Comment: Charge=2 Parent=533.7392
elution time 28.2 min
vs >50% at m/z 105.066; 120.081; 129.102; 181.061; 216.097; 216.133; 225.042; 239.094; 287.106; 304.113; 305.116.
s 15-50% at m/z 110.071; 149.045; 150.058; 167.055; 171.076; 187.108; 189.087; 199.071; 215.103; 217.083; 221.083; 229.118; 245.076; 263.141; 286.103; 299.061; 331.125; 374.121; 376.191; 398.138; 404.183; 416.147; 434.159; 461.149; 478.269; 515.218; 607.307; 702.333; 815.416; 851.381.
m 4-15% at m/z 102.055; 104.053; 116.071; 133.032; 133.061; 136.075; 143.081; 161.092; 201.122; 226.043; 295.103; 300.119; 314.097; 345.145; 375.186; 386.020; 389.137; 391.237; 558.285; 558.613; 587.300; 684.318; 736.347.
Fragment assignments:
150.058 y1
263.141 y2
391.237 y3
478.269 y4
607.307 y5
736.347 y6
851.381 y7
216.097 b2
331.125 b3
199.071 b2-NH3
314.097 b3-NH3
102.055 immonium E
104.053 immonium M
Putative IDs: {"SQDEESKIM": "99%"}
Elemental formula: C42H71N11O19S
Theoretical neutral mass: 1065.4648 Da
Precursor mass error: -0.9 ppm
Explained intensity: 19%
Bonds covered: 7 of 8
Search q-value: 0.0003
Observed mass: 1065.464 Da

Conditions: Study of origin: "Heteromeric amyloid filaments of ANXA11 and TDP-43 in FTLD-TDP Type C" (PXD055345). The sample comes from Homo sapiens. Experimental condition: material: prefrontal cortex, sarkosyl-insoluble filament extract; clinical group: FTLD-TDP type C; extract: sarkosyl-insoluble, chymotrypsin digest; fraction: 5. The protease here was chymotrypsin. MS instrument: Q Exactive Plus | fragmentation: HCD.